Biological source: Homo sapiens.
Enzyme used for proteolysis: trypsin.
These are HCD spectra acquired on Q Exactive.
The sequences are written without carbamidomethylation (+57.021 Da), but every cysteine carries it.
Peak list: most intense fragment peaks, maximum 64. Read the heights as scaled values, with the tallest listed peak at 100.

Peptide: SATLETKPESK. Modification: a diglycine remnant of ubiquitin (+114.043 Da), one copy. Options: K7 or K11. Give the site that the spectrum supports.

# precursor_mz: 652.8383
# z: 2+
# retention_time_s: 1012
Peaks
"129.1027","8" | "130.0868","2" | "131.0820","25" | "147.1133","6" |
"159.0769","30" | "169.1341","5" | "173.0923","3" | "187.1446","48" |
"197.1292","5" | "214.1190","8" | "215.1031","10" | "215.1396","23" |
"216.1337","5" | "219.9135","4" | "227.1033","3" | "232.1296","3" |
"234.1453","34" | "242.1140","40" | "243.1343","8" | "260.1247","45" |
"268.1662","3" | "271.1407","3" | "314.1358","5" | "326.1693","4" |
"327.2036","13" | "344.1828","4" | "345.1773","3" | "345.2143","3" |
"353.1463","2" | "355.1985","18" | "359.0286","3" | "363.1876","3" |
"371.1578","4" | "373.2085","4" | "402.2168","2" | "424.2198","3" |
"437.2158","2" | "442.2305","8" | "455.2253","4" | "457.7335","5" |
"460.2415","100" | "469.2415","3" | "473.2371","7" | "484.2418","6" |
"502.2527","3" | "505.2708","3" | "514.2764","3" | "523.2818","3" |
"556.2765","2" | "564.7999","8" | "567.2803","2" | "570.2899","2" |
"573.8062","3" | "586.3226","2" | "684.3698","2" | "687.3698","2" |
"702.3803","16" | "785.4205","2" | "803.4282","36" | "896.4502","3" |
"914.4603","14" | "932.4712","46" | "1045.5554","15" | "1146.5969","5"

The location is K7: SATLETK[GG]PESK. The ions y1 at 147.1133, y2 at 234.1453 and y4 at 460.2415 fit K7 and not K11.

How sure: 99%
Identified fragments: y1-H2O 129.1027, y1-NH3 130.0868, a2 131.0820, y1 147.1133, b2 159.0769, internal AT 173.0923, internal TL-CO 187.1446, internal TL-H2O 197.1292, internal TL 215.1396, y2-H2O 216.1337, internal PE 227.1033, a3 232.1296, y2 234.1453, b3-H2O 242.1140, internal LE 243.1343, b3 260.1247, internal PES 314.1358, internal TLE-H2O 326.1693, internal TLE 344.1828, y3-H2O 345.1773, a4 345.2143, b4-H2O 355.1985, y3 363.1876, b4 373.2085, y6^2+ 402.2168, y4-H2O 442.2305, internal ETK[GG]-H2O 455.2253, y7-H2O^2+ 457.7335, y4 460.2415, internal K[GG]PE 469.2415, internal ETK[GG] 473.2371, b5-H2O 484.2418, b5 502.2527, y8-H2O^2+ 514.2764, y8^2+ 523.2818, internal K[GG]PES 556.2765, y9-H2O^2+ 564.7999, internal ETK[GG]P 570.2899, y9^2+ 573.8062, internal LETK[GG] 586.3226, y5-H2O 684.3698, y5 702.3803, y6-H2O 785.4205, y6 803.4282, y7-H2O 914.4603, y7 932.4712, y8 1045.5554, y9 1146.5969